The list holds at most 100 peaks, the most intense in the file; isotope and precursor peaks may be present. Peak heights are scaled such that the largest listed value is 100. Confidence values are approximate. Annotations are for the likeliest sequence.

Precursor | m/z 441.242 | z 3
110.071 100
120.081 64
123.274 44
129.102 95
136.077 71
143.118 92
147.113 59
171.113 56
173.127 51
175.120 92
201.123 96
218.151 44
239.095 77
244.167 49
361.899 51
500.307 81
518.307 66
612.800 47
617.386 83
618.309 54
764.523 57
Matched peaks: 120.08 [Imm-F], 129.10 [y1-H2O], 147.11 [y1], 201.12 [y2-NH3], 218.15 [y2], 500.31 [b4-H2O], 518.31 [b4], 617.39 [b5], 618.31 [y6]
ID: RFLTVSPSSEAK (good, 90%)
PTMs: none
Formula: C58H96N16O19
Calculated mass: 1320.7038 Da
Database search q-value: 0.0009
Taxon: Mycobacterium tuberculosis
Observed mass: 1320.704 Da

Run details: Sample origin: Mycobacterium tuberculosis. Sample conditions: material: cells; medium: Middlebrook 7H9 with OADC; extract: whole-cell lysate, in-gel trypsin digest. Digestion was done with trypsin. Run on Q Exactive.